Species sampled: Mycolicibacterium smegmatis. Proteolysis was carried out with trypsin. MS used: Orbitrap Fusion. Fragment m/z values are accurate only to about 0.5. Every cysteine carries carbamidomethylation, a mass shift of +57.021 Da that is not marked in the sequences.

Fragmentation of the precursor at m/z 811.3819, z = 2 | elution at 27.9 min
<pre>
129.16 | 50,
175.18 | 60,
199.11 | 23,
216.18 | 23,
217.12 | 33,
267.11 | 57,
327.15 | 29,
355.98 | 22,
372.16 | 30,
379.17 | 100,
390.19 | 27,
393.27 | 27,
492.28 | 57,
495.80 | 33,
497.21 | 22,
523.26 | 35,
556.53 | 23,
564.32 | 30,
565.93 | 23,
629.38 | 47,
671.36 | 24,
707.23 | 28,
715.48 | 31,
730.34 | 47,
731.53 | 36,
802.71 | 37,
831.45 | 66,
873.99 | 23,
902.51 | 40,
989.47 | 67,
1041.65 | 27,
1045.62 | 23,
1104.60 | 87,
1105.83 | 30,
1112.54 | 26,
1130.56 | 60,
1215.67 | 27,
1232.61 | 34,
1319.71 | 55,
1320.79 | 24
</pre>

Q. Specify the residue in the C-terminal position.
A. Arginine (R).

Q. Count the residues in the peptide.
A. 15 residues long.

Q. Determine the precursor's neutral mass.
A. The calculation (m/z − 1.00728) × 2 returns 1620.749 Da.

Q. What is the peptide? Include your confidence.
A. SSQSQDSATTHIGFR (near certain)

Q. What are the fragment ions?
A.
m/z 175.18: y1
m/z 372.16: b4-18
m/z 379.17: y3
m/z 390.19: b4
m/z 492.28: y4
m/z 565.93: b11^2
m/z 629.38: y5
m/z 730.34: y6
m/z 802.71: prec-18^2
m/z 831.45: y7
m/z 902.51: y8
m/z 989.47: y9
m/z 1104.60: y10
m/z 1112.54: b11-18
m/z 1130.56: b11
m/z 1215.67: y11-17 or a12
m/z 1232.61: y11
m/z 1319.71: y12
m/z 1320.79: y12 iso1

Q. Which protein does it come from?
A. Sulfatase-modifying factor 1 (MSMEI_1192, I7FFM8), residues 273 to 287.

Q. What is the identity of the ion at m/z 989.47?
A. Peak m/z 989.47 -> y9: the last 9 residues (SATTHIGFR), charge 1+.

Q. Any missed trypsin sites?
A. Count: 0.